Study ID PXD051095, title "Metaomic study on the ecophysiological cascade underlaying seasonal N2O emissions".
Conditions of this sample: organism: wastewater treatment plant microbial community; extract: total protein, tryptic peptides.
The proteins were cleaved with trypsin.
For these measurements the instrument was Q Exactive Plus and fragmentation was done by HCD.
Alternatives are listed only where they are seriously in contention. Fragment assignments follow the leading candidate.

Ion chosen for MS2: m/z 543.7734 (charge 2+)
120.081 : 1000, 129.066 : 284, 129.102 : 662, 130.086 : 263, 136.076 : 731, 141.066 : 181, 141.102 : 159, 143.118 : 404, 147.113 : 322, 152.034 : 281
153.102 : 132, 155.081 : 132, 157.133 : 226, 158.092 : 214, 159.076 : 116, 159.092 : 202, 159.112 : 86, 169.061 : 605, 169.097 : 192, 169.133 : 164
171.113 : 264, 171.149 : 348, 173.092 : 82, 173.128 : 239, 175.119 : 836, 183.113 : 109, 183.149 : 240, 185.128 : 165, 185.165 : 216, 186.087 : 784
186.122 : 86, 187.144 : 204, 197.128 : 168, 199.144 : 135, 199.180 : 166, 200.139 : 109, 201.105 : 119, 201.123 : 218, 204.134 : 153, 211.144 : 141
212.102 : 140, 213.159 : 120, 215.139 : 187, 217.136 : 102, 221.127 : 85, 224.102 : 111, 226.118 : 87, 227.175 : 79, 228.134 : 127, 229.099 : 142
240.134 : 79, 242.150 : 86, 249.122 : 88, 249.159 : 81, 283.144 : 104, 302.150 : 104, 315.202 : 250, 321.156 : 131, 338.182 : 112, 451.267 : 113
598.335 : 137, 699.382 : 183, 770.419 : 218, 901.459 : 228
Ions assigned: {"imm F": 120.081, "imm Y": 136.076, "a2+": 158.092, "b2-NH3+": 169.061, "y1+": 175.119, "b2+": 186.087, "y2-NH3+": 321.156, "y2+": 338.182, "y3+": 451.267, "y4+": 598.335, "y5+": 699.382, "y6+": 770.419, "y7+": 901.459}
ID: GQMATFLYR, probability 99%
Mods: none; Theoretical neutral mass: 1085.5328 Da; Backbone bonds with an ion: 7 of 8; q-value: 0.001; Source protein: SLH domain-containing protein (BN381_720001, R4Z7G1); Position in protein: 416-424; Precursor neutral mass: 1085.532 Da; Order taken from the database: G1-Q2